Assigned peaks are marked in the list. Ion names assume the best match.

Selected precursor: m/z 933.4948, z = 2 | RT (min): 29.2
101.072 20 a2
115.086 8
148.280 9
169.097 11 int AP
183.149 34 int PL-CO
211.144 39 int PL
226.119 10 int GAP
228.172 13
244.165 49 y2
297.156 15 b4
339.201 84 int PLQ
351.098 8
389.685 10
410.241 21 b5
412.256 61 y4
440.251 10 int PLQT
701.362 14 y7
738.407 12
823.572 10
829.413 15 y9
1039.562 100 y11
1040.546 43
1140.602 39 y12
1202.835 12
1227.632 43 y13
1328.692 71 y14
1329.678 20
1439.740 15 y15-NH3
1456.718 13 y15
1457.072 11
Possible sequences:
1) AGAPLQTSTPIGAMGTPAPK - 99%
PTMs: none | Chemical formula: C81H136N22O26S | Calculated mass: 1864.9717 Da | Error: +1.8 ppm | Explained intensity: 81% | Stretches of unproven order: A1-P4, P10-I11, G12-A13, M14-T16, P17-A18, P19-K20

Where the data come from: organism=Homo sapiens. The sample: material: ejaculated spermatozoa. Fragmentation | HCD.